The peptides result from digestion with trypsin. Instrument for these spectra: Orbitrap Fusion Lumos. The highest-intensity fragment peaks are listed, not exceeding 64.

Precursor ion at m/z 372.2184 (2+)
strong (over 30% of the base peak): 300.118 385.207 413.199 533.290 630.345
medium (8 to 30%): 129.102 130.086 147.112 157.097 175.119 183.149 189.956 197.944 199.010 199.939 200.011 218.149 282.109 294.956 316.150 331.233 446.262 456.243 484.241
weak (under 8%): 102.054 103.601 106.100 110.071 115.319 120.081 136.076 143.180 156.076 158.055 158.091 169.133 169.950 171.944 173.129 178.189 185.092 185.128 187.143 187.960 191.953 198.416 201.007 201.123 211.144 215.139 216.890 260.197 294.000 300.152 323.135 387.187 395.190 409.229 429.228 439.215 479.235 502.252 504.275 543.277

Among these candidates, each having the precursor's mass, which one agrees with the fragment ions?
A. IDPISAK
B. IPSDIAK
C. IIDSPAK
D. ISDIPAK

Choose B, IPSDIAK. Matching b and y ions: 3 for A, 8 for B, 4 for C and 6 for D.

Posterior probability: 99%
Explained peaks: 129.102 y1-H2O, 130.086 y1-NH3, 147.112 y1, 157.097 int(PS-CO), 183.149 a2, 185.092 int(PS), 185.128 int(IA), 201.123 y2-NH3, 211.144 b2, 218.149 y2, 282.109 int(PSD-H2O), 300.118 int(PSD), 300.152 int(DIA), 316.150 int(SDI), 331.233 y3, 385.207 a4, 387.187 int(SDIA), 395.190 b4-H2O, 413.199 b4, 429.228 y4-NH3, 446.262 y4, 484.241 int(PSDIA), 533.290 y5, 630.345 y6